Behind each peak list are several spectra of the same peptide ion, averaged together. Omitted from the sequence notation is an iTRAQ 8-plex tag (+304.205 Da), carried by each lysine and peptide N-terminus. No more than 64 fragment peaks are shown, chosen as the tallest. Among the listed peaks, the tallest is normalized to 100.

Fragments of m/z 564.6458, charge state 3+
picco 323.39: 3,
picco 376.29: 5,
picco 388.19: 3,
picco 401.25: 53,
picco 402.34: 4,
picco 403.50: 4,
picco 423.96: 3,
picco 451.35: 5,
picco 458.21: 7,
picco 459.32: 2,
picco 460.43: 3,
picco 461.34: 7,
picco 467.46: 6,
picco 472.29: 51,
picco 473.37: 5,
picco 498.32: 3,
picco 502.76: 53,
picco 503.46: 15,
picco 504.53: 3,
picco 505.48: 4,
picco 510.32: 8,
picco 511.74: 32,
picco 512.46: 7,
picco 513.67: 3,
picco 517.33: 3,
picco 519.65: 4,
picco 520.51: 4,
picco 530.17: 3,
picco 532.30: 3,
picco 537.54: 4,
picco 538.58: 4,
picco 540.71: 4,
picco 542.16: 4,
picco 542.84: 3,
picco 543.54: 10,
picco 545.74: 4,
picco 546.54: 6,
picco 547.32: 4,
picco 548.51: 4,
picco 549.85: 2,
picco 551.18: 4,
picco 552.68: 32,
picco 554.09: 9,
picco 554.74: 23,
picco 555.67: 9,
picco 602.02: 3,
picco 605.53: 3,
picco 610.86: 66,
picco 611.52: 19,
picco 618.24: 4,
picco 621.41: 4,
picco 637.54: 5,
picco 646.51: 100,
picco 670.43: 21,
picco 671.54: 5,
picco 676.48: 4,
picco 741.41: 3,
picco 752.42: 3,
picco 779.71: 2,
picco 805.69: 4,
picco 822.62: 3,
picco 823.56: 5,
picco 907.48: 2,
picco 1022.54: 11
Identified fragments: 401.25 y3; 402.34 y3 isotope; 472.29 y4; 473.37 y4 isotope; 502.76 b8-H2O 2+; 511.74 b8 2+; 552.68 b9-H2O 2+; 605.53 b3; 610.86 b10 2+; 646.51 b11 2+; 670.43 y6; 671.54 y6 isotope; 676.48 b4; 741.41 y7; 1022.54 b8
Top hit: QTAATSSAVVAPER
Confidence in the match: 99%
Backbone bonds with an ion: 6 of 13; Protein match: Large ribosomal subunit protein uL15c (RPL15, P25873); Taxon: Arabidopsis thaliana

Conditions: Species sampled: Arabidopsis thaliana. Fragmentation: CID. MS2 resolution: low (0.5 m/z tolerance).